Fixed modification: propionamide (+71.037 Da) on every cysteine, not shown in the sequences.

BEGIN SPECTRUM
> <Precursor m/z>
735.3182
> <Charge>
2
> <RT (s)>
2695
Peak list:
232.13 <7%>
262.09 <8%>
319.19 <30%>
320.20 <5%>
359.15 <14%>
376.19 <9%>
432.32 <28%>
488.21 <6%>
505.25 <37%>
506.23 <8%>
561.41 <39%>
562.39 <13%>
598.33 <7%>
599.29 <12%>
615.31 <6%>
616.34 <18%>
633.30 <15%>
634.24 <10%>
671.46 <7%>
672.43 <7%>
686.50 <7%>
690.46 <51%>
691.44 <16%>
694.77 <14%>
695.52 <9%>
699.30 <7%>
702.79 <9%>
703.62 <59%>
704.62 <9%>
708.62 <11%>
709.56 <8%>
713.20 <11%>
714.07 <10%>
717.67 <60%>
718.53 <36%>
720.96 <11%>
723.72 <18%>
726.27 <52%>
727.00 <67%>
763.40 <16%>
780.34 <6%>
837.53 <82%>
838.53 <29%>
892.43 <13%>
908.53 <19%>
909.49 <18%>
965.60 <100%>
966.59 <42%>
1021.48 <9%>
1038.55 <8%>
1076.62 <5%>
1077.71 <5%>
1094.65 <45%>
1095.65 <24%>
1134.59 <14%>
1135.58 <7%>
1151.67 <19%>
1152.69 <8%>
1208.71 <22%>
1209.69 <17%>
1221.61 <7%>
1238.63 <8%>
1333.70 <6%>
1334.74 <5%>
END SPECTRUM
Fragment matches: y9 = 965.60, y7 = 837.53, precursor-H2O++ = 726.27, y6 = 690.46, y10 = 1094.65, y9 M+1 = 966.59, y5 = 561.41, b4 = 505.25, y3 = 319.19, y7 M+1 = 838.53, y4 = 432.32, y10 M+1 = 1095.65, y11 = 1208.71, b10 = 1151.67, y8 = 908.53, b8 = 909.49, b6-NH3 = 616.34, y11 M+1 = 1209.69, b7-NH3 = 763.40, y6 M+1 = 691.44, b6 = 633.30, b10-NH3 = 1134.59, b3-NH3 = 359.15, b8-NH3 = 892.43, b9-NH3 = 1021.48, b3 = 376.19, b9 = 1038.55, b11 = 1238.63, b2 = 262.09, b10 M+1 = 1152.69, b4 M+1 = 506.23, y2 = 232.13, b10-NH3 M+1 = 1135.58, b11-NH3 = 1221.61, b7 = 780.34, b4-NH3 = 488.21, b6-H2O = 615.31, y10-H2O = 1076.62
Assignment: M[Oxidation]NNEGAFEELSGR
Certainty: 99%
Other contenders: none found
Modified residues: oxidation on M1
Calculated mass: 1468.6253 Da
Precursor mass error: -2.3 ppm
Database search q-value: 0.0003
Taxon: Clostridioides difficile
Neutral mass: 1468.622 Da
Order not fixed by the main ion series: M1-N2, G12-R13

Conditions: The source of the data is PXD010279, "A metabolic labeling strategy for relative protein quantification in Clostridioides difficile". Source species: Clostridioides difficile 630. Recorded for this sample: strain: 630Δerm; material: cells; extract: cytosolic protein fraction; medium: brain heart infusion (BHI) complex medium; time: late exponential phase; internal standard: 15N-labelled cells grown on 15N-CDCM. The proteins were cleaved with trypsin. The spectra come from LTQ Orbitrap Velos, and fragmentation was by CID. Fragment m/z values are accurate only to about 0.5.